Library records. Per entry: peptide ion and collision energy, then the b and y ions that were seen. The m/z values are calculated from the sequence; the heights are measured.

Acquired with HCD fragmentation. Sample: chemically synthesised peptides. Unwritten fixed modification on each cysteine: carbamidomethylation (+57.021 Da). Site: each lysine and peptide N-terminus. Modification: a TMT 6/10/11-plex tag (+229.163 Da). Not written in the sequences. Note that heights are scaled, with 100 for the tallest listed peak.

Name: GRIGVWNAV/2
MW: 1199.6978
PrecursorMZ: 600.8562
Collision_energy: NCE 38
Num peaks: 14
118.0863 8 y1
189.1234 17 y2
287.1917 2 b1
303.1663 4 y3
307.2028 7 b4++
356.7370 9 b5++
443.2928 8 b2
449.7767 19 b6++
506.7981 100 b7++
542.3167 27 b8++
613.3983 5 b4
712.4667 13 b5
898.5460 10 b6
1012.5890 10 b7

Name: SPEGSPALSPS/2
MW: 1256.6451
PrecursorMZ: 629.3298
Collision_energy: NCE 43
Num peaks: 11
203.1026 100 y2
290.1347 9 y3
317.2022 30 b1
414.2550 1 b2
543.2976 14 b3
600.3190 17 b4
687.3511 46 b5
784.4039 3 b6
855.4410 33 b7
968.5250 5 b8
1055.5570 1 b9

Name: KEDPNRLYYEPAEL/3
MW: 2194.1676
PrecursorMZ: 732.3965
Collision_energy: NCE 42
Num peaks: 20
132.1019 23 y1
261.1445 1 y2
294.2177 4 b1++
332.1816 1 y3
358.7390 9 b2++
416.2525 100 b3++
429.2344 3 y4
464.7788 2 b4++
521.8003 4 b5++
587.4281 6 b1
599.8508 5 b6++
656.3929 2 b7++
716.4707 4 b2
737.9246 4 b8++
819.4562 3 b9++
831.4976 34 b3
883.9775 6 b10++
932.5039 1 b11++
1042.5934 1 b5
1364.6844 3 y11

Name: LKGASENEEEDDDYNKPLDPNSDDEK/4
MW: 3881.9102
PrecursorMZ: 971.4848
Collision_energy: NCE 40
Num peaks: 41
343.2543 6 b1
350.7597 4 b2++
376.2757 21 y1
379.2704 5 b3++
414.7890 10 b4++
458.3050 7 b5++
505.3183 36 y2
517.2536 3 y7++
522.8263 14 b6++
579.8478 24 b7++
620.3453 23 y3
644.3691 27 b8++
700.5121 5 b2
708.8904 20 b9++
735.3722 8 y4
757.5336 2 b3
773.4117 10 b10++
822.4042 16 y5
828.5707 6 b4
830.9252 13 b11++
842.4252 8 b16+++
858.4644 3 y11++
888.4386 10 b12++
915.6028 2 b5
936.4471 10 y6
945.9521 25 b13++
950.8131 10 b19+++
997.0176 5 y13++
1027.4838 3 b14++
1033.4999 100 y7
1054.5310 2 y14++
1084.5052 6 b15++
1112.0446 2 y15++
1148.5269 8 y8
1158.6884 4 b7
1169.5580 2 y16++
1261.6110 4 y9
1263.1342 4 b16++
1287.7308 4 b8
1358.6637 16 y10
1425.7161 3 b19++